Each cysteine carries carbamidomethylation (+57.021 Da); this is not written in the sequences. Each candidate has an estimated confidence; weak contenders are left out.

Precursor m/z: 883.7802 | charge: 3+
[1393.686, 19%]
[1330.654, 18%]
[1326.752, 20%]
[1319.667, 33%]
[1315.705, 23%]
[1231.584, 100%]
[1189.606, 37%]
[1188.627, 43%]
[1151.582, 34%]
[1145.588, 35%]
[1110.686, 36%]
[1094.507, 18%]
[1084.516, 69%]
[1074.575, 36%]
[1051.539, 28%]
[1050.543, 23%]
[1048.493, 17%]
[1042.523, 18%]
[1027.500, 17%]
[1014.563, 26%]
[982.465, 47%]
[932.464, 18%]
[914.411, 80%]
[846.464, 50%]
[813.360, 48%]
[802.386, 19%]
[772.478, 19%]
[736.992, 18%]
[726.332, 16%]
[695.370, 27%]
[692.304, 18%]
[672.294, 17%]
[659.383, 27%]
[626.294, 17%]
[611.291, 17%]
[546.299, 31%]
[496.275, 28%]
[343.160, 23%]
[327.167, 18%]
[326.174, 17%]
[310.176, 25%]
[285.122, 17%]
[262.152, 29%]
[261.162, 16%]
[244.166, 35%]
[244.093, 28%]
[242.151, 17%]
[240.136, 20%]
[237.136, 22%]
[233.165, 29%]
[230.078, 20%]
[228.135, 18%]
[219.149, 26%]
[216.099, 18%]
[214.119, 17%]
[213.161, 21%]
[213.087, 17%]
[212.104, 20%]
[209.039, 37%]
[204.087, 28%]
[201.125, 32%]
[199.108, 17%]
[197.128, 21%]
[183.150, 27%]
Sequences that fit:
- KFLESAGLIDNMVFGITSDDSVYK (99%)
Formula: C119H185N27O39S
Calculated monoisotopic mass: 2648.3044 Da
Protein's organism: Trichuris suis
Assignments: 310.18 is y2, 496.28 is y4, 726.33 is y6, 813.36 is y7, 914.41 is y8, 1027.50 is y9, 1084.52 is y10, 1231.58 is y11, 1330.65 is y12, 846.46 is b8, 1074.58 is b10, 1188.63 is b11, 1319.67 is b12, 216.10 is int(SAG), 242.15 is int(AGL), 343.16 is int(IDN)

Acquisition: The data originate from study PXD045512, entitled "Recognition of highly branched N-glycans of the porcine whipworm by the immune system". Sample source (organism): Trichuris suis. The peptides result from digestion with trypsin. Source instrument: Q Exactive.